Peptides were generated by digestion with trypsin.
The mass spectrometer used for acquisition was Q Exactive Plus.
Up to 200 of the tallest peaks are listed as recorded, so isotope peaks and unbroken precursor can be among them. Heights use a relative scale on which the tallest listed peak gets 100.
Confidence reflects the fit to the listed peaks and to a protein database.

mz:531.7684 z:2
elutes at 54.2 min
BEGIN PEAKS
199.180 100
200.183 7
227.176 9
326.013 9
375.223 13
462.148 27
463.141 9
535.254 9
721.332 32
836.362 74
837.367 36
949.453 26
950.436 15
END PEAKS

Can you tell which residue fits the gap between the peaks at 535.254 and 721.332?
The step is 186.078; tryptophan (W) has residue mass 186.079 and matches it.

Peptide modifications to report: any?
Yes, the peptide has carbamidomethylation on C5.

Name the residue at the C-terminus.
K, lysine.

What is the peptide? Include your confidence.
LLDWC(+57.02)VEK 99%

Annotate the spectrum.
375.22 = y3+, 535.25 = y4+, 721.33 = y5+, 836.36 = y6+, 949.45 = y7+, 227.18 = b2+, 199.18 = a2+, 462.15 = internal DWC(+57.02), 200.18 = a2+ 13C, 837.37 = y6+ 13C

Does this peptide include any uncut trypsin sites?
No missed sites.

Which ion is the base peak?
Assignment for m/z 199.180: a2+, i.e. the first 2 residues (LL), charge 1+, minus CO.

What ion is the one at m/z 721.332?
The peak at m/z 721.332 belongs to y5+, i.e. the last 5 residues (WCVEK), charge 1+.